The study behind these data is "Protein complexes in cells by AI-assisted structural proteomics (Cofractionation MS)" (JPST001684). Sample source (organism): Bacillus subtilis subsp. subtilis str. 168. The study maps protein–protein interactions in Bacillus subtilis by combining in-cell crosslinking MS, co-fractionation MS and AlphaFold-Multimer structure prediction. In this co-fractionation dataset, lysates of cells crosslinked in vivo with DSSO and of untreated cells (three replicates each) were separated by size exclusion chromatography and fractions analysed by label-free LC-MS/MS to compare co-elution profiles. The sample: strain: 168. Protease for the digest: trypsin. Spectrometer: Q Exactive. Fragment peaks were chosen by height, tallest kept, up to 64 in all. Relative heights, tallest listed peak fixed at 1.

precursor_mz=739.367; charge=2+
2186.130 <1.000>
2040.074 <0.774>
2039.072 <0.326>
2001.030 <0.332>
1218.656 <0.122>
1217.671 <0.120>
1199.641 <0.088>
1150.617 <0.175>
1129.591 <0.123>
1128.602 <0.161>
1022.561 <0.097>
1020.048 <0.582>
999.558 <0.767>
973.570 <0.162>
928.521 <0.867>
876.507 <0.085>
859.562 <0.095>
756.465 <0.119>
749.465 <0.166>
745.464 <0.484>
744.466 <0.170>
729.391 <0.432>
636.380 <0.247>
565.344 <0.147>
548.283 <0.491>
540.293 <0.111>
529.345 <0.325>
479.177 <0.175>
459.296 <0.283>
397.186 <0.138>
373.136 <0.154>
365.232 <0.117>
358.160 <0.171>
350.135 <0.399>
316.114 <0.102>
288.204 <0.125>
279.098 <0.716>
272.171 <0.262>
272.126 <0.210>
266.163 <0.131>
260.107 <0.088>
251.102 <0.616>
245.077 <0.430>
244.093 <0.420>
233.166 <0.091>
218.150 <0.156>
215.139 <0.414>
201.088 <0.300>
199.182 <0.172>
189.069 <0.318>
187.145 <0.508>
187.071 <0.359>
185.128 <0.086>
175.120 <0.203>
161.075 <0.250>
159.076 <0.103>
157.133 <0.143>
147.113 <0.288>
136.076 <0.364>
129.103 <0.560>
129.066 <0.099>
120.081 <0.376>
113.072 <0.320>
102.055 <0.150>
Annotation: {"175.120": "y1", "288.204": "y2", "529.345": "y5", "928.521": "y9", "999.558": "y10", "1128.602": "y11", "1199.641": "y12", "279.098": "b2", "350.135": "b3", "479.177": "b4", "251.102": "a2", "244.093": "int(AGD)", "272.126": "int(AEA)", "373.136": "int(EAGD)", "102.055": "Imm-E", "136.076": "Imm-Y"}
Call: DYAEAGDNIGALLR, probability 99%
PTMs: none | Molecular formula: C63H100N18O23 | Theoretical neutral mass: 1476.7209 Da | Protein: Elongation factor Tu (tuf, P33166) | Order not shown by the fragments: D1-Y2, G6-I9, G10-L12